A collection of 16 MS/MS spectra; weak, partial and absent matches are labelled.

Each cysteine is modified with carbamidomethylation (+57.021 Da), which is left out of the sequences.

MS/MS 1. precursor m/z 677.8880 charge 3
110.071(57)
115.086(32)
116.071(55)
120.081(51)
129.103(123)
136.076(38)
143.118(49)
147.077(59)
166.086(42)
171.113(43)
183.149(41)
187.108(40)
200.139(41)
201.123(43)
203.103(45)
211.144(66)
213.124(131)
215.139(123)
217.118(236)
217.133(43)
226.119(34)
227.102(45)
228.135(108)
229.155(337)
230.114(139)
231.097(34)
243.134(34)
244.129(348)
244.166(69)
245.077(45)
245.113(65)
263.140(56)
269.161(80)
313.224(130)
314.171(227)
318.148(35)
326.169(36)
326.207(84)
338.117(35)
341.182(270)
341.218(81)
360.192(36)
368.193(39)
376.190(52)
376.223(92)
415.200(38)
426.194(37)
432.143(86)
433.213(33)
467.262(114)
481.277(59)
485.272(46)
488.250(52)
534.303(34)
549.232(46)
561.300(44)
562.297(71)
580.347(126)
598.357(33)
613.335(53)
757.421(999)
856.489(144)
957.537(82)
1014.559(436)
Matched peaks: -
Candidate: unknown

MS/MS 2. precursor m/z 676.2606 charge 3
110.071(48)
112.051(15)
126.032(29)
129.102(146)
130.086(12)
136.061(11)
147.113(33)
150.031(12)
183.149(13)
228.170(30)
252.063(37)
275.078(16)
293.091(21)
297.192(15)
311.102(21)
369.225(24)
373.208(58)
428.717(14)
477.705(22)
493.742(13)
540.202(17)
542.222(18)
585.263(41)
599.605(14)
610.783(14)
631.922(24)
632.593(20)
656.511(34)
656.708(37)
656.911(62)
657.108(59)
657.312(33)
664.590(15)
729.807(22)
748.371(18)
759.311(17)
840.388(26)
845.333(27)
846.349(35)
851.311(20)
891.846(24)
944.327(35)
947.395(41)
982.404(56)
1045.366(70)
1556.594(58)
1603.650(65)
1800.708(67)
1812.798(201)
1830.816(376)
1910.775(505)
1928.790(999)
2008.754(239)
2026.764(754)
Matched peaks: y1 +K at 147.11, y3 +PE at 373.21, y4 +S(ph) at 540.20, y8 at 944.33, y9 +T at 1045.37, b2 +KV at 228.17, b7 at 845.33, b8 +H at 982.40, b9 2+ +T at 542.22, y1-H2O at 129.10, y1-NH3 at 130.09, y7-H3PO4 at 759.31, y8-H3PO4 at 846.35, y9-H3PO4 at 947.40, y15-H3PO4 2+ at 851.31, y16-H3PO4 at 1800.71, b3-H3PO4 at 297.19, b14-H3PO4 at 1556.59, b16-H3PO4 2+ at 891.85, p at 2026.76, imm(H) at 110.07
Candidate: KVS(ph)EASYHTSDSDS(ph)PEK (50%) or KVSEASY(ph)HTSDSDS(ph)PEK (15%) or KVSEAS(ph)YHTSDSDS(ph)PEK (15%)
The site of the modification is ambiguous.

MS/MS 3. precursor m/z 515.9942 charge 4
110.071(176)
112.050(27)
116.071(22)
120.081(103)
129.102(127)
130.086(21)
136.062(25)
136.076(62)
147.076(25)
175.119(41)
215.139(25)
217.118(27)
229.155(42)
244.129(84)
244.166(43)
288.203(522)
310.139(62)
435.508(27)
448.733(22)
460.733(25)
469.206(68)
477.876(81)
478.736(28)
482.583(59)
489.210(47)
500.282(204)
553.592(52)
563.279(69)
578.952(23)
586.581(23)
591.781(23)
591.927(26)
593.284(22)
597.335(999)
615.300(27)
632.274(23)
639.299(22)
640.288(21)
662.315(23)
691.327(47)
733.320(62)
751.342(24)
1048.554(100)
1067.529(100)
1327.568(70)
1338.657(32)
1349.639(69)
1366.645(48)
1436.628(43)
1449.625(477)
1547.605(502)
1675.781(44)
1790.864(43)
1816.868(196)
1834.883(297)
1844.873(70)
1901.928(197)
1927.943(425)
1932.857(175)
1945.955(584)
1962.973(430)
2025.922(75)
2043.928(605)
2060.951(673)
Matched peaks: y1 +R at 175.12, y2 +L at 288.20, y4 +PD at 500.28, y5 +P at 597.34, y8 2+ +ADH at 460.73, y9 +F at 1067.53, y10 2+ +D at 591.78, y16 at 1932.86, b11 at 1327.57, b15 3+ at 591.93, y16-H3PO4 at 1834.88, b8-H3PO4 2+ at 448.73, b8-NH3 2+ at 489.21, b11-H3PO4 2+ at 615.30, b12-H3PO4 at 1366.65, b15-H3PO4 at 1675.78, p at 2060.95, internal PPD at 310.14, imm(H) at 110.07, imm(F) at 120.08
Candidate: KTRPTS(ph)QDFADHPPDLR (40%) or KT(ph)RPTSQDFADHPPDLR (35%) or KTRPT(ph)SQDFADHPPDLR (25%)
The site of the modification is ambiguous.

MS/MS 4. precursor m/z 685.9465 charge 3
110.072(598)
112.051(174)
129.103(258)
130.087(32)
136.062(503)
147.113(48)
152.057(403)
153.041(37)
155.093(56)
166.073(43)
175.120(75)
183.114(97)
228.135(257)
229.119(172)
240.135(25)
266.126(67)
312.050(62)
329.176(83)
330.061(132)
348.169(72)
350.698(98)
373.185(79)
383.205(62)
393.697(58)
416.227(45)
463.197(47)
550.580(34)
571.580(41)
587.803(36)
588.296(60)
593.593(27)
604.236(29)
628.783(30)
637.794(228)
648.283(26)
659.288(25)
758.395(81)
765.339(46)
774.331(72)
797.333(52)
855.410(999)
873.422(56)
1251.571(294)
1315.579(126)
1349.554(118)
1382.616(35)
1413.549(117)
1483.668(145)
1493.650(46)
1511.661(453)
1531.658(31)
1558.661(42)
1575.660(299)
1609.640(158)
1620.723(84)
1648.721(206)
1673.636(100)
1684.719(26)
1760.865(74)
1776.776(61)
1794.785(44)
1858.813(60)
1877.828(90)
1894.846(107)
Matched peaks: y3 +HQV at 383.21, b3 +TRD at 373.19, b6 2+ +AGR at 329.18, b7 2+ +E at 393.70, b8 +S at 873.42, b12 at 1413.55, b14 +ME at 1673.64, y2-H2O at 228.14, y2-NH3 at 229.12, b8-H2O at 855.41, b12-H3PO4 at 1315.58, b12-CH4SO at 1349.55, b14-H3PO4 at 1575.66, b14-CH4SO at 1609.64, imm(H) at 110.07
Candidate: TRDAGRESPT(ph)M(ox)DMEHQV (45%) or TRDAGRESPT(ph)MDM(ox)EHQV (25%) or TRDAGRES(ph)PTM(ox)DMEHQV (20%)
The site of the modification is ambiguous.

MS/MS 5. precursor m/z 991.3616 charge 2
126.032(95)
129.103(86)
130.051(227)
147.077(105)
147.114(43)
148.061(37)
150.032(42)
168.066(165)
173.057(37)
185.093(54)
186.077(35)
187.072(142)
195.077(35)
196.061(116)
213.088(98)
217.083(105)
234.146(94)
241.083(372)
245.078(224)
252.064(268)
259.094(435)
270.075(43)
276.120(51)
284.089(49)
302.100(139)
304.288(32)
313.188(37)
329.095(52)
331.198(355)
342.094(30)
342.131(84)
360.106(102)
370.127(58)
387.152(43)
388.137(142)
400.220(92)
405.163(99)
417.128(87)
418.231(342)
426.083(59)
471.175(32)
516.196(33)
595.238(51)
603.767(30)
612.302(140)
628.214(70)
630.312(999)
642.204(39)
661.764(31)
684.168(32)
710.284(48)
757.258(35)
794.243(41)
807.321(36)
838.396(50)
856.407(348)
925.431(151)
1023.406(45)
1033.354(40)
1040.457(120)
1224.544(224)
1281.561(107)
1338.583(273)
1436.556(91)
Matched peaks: y1 +K at 147.11, y2 +S at 234.15, y3 +P at 331.20, y4 +S at 418.23, y6 +PD at 630.31, y8 +PE at 856.41, y9 +S(ph) at 1023.41, y12 2+ +PSD at 661.76, y14 +GG at 1436.56, b2 +DE at 245.08, b3 +D at 360.11, b4 +G at 417.13, b8 at 757.26, y1-H2O at 129.10, y3-H2O at 313.19, y4-H2O at 400.22, y6-H2O at 612.30, y8-H2O at 838.40, y9-H3PO4 at 925.43, y10-H3PO4 at 1040.46, y12-H3PO4 at 1224.54, y13-H3PO4 at 1281.56, y14-H3PO4 at 1338.58, b3-H2O at 342.09, b7-H2O at 642.20, a2 at 217.08, internal DG at 173.06, internal PS at 185.09, internal GE at 187.07, internal PD at 213.09, internal EDG-H2O at 284.09, internal EDG at 302.10, internal EPD at 342.13, internal DSPS at 387.15
Candidate: DEDGEGGPSDS(ph)PEPDSPSK (99%)

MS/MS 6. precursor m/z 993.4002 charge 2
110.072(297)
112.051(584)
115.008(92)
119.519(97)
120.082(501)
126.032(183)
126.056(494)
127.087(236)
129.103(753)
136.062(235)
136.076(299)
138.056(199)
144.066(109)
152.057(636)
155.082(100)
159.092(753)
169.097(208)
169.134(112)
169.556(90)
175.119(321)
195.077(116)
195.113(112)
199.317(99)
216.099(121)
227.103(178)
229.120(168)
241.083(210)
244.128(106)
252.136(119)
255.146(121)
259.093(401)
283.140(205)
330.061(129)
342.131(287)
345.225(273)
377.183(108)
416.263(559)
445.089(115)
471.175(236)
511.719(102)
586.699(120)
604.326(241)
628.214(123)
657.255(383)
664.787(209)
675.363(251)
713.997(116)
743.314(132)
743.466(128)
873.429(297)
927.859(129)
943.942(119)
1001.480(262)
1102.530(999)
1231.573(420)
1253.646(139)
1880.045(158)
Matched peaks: y1 +R at 175.12, y3 +AV at 345.23, y4 +A at 416.26, y6 +GM at 604.33, y7 +A at 675.36, b3 +(pyro)-QTE at 342.13, b4 +E at 471.18, b5 +W at 657.26, y9-H3PO4 at 873.43, y10-H3PO4 at 1001.48, y11-H3PO4 at 1102.53, y12-H3PO4 at 1231.57, b2-H2O at 195.08, imm(W) at 159.09
Candidate: (pyro)-QTEEWETQS(ph)EAGMAAVR (99%)

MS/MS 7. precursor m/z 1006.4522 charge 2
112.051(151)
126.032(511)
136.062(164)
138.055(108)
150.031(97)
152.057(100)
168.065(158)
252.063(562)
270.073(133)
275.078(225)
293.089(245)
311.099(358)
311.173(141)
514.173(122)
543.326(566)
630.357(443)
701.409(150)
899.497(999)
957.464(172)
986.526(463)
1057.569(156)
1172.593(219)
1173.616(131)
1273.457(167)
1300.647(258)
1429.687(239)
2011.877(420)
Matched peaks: y5 at 543.33, y6 +S at 630.36, y9 +PTA at 899.50, y10 +S at 986.53, y11 +A at 1057.57, y12 +D at 1172.59, y13 +Q at 1300.65, y14 +E at 1429.69, p-H3PO4 2+ at 957.46
Candidate: S(ph)SSLQEQDASPTASPGTIR (45%) or SSS(ph)LQEQDASPTASPGTIR (25%) or SS(ph)SLQEQDASPTASPGTIR (20%)
The site of the modification is ambiguous.

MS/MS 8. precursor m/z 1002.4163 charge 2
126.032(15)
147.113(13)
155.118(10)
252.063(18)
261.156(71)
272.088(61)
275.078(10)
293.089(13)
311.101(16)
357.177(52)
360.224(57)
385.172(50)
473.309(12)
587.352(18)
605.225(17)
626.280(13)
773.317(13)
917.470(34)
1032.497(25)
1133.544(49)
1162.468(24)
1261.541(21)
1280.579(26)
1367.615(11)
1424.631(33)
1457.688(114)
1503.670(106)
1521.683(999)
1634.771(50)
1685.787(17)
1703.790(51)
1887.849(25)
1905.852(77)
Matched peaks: y1 +K at 147.11, y2 +N at 261.16, y3 +V at 360.22, y4 +I at 473.31, y5 +N at 587.35, y8 +SNE at 917.47, y9 +D at 1032.50, y10 +T at 1133.54, y11 +M(ox) at 1280.58, y12 +S at 1367.62, y13 +G at 1424.63, y14 +P at 1521.68, y15 +L at 1634.77, y14-CH4SO at 1457.69, y14-H2O at 1503.67, y16-H3PO4 at 1703.79, b3-H3PO4 at 272.09, b4-H3PO4 at 385.17, b7-H3PO4 at 626.28, b8-H3PO4 at 773.32, internal ENI at 357.18, internal PGSM(ox)TD at 605.23
Candidate: SDS(ph)LPGSM(ox)TDSNENIVNK (65%) or S(ph)DSLPGSM(ox)TDSNENIVNK (35%)
The site of the modification is ambiguous.

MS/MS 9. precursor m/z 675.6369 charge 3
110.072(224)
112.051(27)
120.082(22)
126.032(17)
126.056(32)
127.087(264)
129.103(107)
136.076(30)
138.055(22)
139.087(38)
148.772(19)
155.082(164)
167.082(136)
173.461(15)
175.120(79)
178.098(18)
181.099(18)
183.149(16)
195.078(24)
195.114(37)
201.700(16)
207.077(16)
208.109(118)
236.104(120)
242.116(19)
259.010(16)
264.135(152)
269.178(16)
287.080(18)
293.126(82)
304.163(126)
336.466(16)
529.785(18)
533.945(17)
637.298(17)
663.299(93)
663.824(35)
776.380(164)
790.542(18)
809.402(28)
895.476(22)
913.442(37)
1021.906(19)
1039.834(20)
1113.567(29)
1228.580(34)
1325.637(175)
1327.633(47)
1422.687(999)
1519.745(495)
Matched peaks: y1 +R at 175.12, y2 +E at 304.16, y5 +TEE at 663.30, y6 +L at 776.38, y7 +H at 913.44, y9 +LS at 1113.57, y10 +D at 1228.58, y11 +P at 1325.64, y12 +P at 1422.69, y13 +P at 1519.75, b2 +GP at 155.08, b3 +S at 242.12, a2 at 127.09, internal PP at 195.11, imm(H) at 110.07
Candidate: GPSS(ph)PPPPDLSHLTEEER (95%)

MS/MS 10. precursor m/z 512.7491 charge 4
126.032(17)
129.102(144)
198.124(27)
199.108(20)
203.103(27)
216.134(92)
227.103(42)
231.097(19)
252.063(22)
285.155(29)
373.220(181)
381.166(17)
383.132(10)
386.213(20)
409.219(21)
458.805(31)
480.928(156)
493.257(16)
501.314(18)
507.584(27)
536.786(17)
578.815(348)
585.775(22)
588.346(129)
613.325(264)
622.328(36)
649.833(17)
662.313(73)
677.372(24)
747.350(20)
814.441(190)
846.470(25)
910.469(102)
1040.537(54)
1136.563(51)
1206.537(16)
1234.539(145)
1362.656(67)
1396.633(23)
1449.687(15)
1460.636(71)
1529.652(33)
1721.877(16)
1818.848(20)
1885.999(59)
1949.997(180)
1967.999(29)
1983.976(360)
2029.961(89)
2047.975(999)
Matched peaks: y3 +PTR at 373.22, y4 +K at 501.31, y5 +S at 588.35, y7 +PE at 814.44, y9 +PE at 1040.54, b10 at 1234.54, b12 +PE at 1460.64, b8-H3PO4 at 910.47, b10-H3PO4 at 1136.56, b12-H3PO4 at 1362.66, b12-CH4SO at 1396.63, b13-H3PO4 at 1449.69, b13-H2O at 1529.65, a10 at 1206.54, p at 2047.98
Candidate: GRQPM(ox)RVS(ph)PEPESKPTR (90%)

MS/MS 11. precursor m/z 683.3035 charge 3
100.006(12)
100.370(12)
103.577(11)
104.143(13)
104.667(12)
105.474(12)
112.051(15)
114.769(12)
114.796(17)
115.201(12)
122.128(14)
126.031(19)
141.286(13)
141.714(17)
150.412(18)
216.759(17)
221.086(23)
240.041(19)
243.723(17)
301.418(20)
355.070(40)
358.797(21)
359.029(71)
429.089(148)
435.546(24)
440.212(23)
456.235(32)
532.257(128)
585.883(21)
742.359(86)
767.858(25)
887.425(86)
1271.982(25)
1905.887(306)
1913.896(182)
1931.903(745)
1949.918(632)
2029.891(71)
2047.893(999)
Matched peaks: y4 at 456.24, y7 +NTA at 742.36, y8 2+ +H at 440.21, y10 2+ +PS at 532.26, b9-H3PO4 at 887.43, p at 2047.89
Candidate: SSTTRPSTS(ph)PSHNTASHGR (20%) or S(ph)STTRPSTSPSHNTASHGR (15%) or SS(ph)TTRPSTSPSHNTASHGR (10%) or SSTTRPS(ph)TSPSHNTASHGR (5%)
The site of the modification is ambiguous.

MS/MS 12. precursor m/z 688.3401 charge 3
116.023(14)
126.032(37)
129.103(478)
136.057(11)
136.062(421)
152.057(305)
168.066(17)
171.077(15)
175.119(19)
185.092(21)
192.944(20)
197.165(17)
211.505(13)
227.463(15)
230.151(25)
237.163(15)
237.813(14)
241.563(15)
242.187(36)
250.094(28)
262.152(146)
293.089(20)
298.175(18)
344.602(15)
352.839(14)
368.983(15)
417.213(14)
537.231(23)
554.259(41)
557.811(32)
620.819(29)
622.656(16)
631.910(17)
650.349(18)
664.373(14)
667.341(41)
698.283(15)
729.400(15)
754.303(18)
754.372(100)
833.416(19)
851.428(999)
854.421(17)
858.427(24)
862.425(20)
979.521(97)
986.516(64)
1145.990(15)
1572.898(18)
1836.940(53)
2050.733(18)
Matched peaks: y1 +R at 175.12, y2 +S at 262.15, y4 +YE at 554.26, y5 +I at 667.34, y6 +S at 754.37, y7 +P at 851.43, y8 +K at 979.52, b2 +KI at 242.19, y4-NH3 at 537.23, y7-H2O at 833.42, y7-H2O 2+ at 417.21, y15-H3PO4 2+ at 862.43, y16-H3PO4 at 1836.94, b8-H3PO4 at 858.43, b9-H3PO4 at 986.52, b10-H3PO4 2+ at 557.81, internal PS at 185.09, internal TK at 230.15, internal PSI at 298.18
Candidate: KIS(ph)TESETKKPSIYESR (50%) or KISTES(ph)ETKKPSIYESR (20%) or KIST(ph)ESETKKPSIYESR (15%) or KISTESET(ph)KKPSIYESR (15%)
The site of the modification is ambiguous.

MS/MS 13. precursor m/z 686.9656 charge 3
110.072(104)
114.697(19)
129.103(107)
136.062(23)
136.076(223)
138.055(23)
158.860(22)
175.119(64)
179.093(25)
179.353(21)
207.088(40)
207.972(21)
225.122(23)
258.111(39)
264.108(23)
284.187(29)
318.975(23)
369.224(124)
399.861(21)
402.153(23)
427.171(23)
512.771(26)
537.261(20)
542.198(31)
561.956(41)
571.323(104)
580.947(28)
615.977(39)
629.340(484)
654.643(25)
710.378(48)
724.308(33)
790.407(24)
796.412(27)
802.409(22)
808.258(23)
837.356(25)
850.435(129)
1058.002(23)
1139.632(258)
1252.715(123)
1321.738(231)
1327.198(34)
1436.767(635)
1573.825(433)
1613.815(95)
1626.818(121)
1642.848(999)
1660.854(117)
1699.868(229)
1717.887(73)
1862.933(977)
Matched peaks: y1 +R at 175.12, y3 +PP at 369.22, y5 +PY at 629.34, y9 at 1139.63, y10 +L at 1252.72, y11-H3PO4 at 1321.74, y12-H3PO4 at 1436.77, y13-H3PO4 at 1573.83, b4-H3PO4 at 427.17, b5-H3PO4 at 542.20, imm(H) at 110.07, imm(Y) at 136.08
Candidate: YGS(ph)HDS(ph)LPRKEPYPPR (99%)

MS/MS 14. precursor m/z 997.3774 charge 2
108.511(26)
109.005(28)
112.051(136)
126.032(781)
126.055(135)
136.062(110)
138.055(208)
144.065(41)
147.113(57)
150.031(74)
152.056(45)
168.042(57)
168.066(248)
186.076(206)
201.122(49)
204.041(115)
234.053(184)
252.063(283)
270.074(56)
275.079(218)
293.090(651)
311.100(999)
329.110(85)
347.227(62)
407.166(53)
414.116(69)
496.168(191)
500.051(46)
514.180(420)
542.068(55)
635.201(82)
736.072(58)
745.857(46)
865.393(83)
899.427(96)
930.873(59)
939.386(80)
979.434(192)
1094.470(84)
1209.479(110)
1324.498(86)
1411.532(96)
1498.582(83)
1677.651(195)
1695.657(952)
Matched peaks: y1 +K at 147.11, y3 +SL at 347.23, y9 at 865.39, y11 +GG at 979.43, y12 +D at 1094.47, y13 +D at 1209.48, y14 +D at 1324.50, y15 +S at 1411.53, y16 +S at 1498.58, b2 +LS at 201.12, y18-H3PO4 at 1695.66
Candidate: LSS(ph)QSSDDDGGGGSDSDSLK (75%) or LSSQS(ph)SDDDGGGGSDSDSLK (15%) or LS(ph)SQSSDDDGGGGSDSDSLK (5%)
The site of the modification is ambiguous.

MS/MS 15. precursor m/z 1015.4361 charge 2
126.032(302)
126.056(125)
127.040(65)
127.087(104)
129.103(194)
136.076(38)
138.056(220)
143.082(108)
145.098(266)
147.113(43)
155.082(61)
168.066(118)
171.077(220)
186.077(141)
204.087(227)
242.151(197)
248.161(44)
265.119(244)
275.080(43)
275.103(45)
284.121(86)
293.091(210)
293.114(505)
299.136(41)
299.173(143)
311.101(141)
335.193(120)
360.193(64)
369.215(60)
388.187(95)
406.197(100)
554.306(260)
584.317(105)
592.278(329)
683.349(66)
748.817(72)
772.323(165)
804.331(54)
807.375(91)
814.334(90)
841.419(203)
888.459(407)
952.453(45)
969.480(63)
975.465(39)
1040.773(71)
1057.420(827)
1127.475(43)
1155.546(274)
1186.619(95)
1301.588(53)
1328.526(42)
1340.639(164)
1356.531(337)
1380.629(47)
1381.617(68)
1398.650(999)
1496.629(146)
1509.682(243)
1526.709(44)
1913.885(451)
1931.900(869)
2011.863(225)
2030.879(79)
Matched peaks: y1 +K at 147.11, y2 +T at 248.16, y3 +S at 335.19, y5 +PC at 592.28, y13 at 1496.63, y13 2+ at 748.82, b2 +EY at 293.11, b3 +I at 406.20, y1-H2O at 129.10, y12-H3PO4 at 1301.59, y13-H3PO4 at 1398.65, y14-H3PO4 at 1526.71, y14-NH3 2+ at 804.33, b2-H2O at 275.10, b3-H2O at 388.19, b12-H3PO4 at 1340.64, a2 at 265.12, imm(Y) at 136.08
Candidate: EYIQPSADRPNS(ph)PCSTK (75%) or EYIQPS(ph)ADRPNSPCSTK (20%)
The site of the modification is ambiguous.

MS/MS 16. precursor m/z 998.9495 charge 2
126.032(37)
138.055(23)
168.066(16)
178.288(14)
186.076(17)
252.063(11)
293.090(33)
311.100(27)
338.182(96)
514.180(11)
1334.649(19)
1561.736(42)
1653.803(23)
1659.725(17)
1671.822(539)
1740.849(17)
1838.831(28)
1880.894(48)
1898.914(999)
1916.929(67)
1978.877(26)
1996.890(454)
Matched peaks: y2 +YR at 338.18, y14 at 1671.82, y15 +S(ph) at 1838.83, b15 at 1659.73, y14-H2O at 1653.80, y15-H3PO4 at 1740.85, b15-H3PO4 at 1561.74, p at 1996.89
Candidate: SAS(ph)PPPRPAQPTNYDYR (55%)

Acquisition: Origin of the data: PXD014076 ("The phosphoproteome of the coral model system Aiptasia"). The analysed material came from Exaiptasia diaphana. Phosphoproteomics of the sea anemone Aiptasia comparing aposymbiotic (symbiont-free) and symbiotic anemones. Urea lysis, FASP trypsin/Lys-C digestion, high pH reversed-phase fractionation, TiO2 phosphopeptide enrichment, nanoLC on C18 with Q Exactive HF (DDA) or Orbitrap Fusion Lumos (DIA). The peptides come from proteins digested with trypsin. The software merged each recognised isotope cluster into one peak at charge 1.